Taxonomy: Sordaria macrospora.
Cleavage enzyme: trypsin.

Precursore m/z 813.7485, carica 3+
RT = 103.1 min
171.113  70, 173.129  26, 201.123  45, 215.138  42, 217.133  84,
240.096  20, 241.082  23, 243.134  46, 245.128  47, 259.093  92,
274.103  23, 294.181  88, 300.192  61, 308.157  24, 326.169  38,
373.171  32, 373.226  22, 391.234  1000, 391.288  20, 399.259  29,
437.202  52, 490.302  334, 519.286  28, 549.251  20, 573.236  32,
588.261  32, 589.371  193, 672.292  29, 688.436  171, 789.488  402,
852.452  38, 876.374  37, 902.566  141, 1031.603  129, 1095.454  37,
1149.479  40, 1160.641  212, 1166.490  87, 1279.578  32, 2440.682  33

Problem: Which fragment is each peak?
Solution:
* 294.181 = y2 +FK
* 391.234 = y3 +P
* 490.302 = y4 +V
* 589.371 = y5 +V
* 688.436 = y6 +V
* 789.488 = y7 +T
* 902.566 = y8 +I
* 1031.603 = y9 +E
* 1160.641 = y10 +E
* 171.113 = b2 +AV
* 373.171 = b4 +SD
* 588.261 = b6 +NT
* 1095.454 = b11
* 1166.490 = b12 +A
* 1279.578 = b13 +I
* 373.226 = y3-H2O
* 672.292 = b7-NH3
* 876.374 = b9-NH3
* 1149.479 = b12-NH3
* 173.129 = int. TV-CO
* 201.123 = int. TV
* 215.138 = int. IT
* 217.133 = int. PF-CO
* 241.082 = int. EE-H2O
* 243.134 = int. IE
* 245.128 = int. PF
* 259.093 = int. EE
* 274.103 = int. SDA
* 300.192 = int. TVV
* 399.259 = int. TVVV

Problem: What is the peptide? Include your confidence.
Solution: {"AVSDNTTGFSDAIEEITVVVPFK": "99%"}

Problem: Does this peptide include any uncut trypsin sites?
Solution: None.

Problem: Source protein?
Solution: Transcription initiation factor TFIID subunit 2 (SMACR_04947, A0A8S9A561), residues 171 to 193.

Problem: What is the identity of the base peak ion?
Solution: The signal at m/z 391.234 corresponds to y3, namely the last 3 residues (PFK), charge 1+.